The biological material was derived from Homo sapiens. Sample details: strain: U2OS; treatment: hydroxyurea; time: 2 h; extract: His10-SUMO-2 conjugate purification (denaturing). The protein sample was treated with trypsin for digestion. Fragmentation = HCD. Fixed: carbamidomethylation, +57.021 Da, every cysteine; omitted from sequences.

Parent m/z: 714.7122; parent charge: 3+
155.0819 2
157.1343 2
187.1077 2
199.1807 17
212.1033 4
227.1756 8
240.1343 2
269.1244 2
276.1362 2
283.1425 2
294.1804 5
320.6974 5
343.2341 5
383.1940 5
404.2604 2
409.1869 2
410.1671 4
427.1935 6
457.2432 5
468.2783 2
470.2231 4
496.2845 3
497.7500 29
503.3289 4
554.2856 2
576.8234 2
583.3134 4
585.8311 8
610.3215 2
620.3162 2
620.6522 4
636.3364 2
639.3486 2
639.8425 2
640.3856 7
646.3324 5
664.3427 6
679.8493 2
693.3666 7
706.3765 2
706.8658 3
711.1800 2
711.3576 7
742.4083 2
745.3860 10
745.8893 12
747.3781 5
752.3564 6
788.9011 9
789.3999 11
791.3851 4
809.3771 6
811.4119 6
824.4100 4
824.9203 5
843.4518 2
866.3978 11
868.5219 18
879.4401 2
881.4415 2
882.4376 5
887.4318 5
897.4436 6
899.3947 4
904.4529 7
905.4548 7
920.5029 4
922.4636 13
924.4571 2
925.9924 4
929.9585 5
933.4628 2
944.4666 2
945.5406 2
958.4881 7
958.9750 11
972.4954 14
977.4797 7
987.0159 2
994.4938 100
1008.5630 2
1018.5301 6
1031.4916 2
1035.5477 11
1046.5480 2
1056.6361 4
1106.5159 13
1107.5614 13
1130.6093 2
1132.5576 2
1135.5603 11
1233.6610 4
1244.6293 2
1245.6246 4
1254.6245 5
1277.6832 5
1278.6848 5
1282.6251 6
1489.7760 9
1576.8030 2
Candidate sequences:
#1 LLGPNASPDGLIPWTRFCK, 99%
Mods: only the fixed ones; Precursor error: +2.6 ppm; Cleavages seen: 13 of 18; From protein: Signal transducer and activator of transcription 1-alpha/beta (STAT1, P42224); Position in protein: 526-544; Species: Homo sapiens; Precursor neutral mass: 2141.115 Da
Interpreted peaks: y(4) 610.3215 | y(5) 711.3576 | y(6) 897.4436 | y(7) 994.4938 | y(7)^2 497.7500 | y(8) 1107.5614 | y(8)^2 554.2856 | y(10) 1277.6832 | y(10)^2 639.3486 | y(12) 1489.7760 | y(12)^2 745.3860 | y(13) 1576.8030 | y(13)^2 788.9011 | y(14)^2 824.4100 | y(15)^2 881.4415 | y(16)^2 929.9585 | y(16)^3 620.3162 | y(17)^2 958.4881 | b(2) 227.1756 | b(10) 922.4636 | b(11) 1035.5477 | y(6)-H2O 879.4401 | y(7)-NH3 977.4797 | b(7)-NH3 636.3364 | b(10)-H2O 904.4529 | b(11)-NH3 1018.5301 | b(12)-H2O 1130.6093 | a(2) 199.1807 | int(GP) 155.0819 | int(PN) 212.1033 | int(GPN) 269.1244 | int(PNA) 283.1425 | int(PDGL) 383.1940 | y(16)^3 13C 620.6522 | y(12)^2 13C 745.8893 | y(13)^2 13C 789.3999 | b(10)-H2O 13C 905.4548 | y(10) 13C 1278.6848